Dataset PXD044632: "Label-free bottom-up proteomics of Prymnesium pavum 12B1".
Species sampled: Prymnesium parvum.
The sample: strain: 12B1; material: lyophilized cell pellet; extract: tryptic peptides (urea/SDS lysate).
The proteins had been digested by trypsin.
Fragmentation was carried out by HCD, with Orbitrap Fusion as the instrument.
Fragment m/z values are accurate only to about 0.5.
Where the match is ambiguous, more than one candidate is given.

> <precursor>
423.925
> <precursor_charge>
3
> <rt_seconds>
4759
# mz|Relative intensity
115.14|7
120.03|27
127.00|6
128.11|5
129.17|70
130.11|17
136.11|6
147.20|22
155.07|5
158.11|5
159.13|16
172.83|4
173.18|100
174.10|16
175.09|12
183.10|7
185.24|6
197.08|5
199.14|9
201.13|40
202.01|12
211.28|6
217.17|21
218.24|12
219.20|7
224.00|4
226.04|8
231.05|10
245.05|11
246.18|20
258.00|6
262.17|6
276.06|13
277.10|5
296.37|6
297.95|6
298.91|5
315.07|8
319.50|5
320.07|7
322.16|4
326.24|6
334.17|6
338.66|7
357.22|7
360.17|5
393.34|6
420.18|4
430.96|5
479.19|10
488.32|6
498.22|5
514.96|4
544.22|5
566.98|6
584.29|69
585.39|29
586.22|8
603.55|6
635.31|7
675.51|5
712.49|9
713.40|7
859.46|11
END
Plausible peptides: no confident match
Neutral mass: 1268.753 Da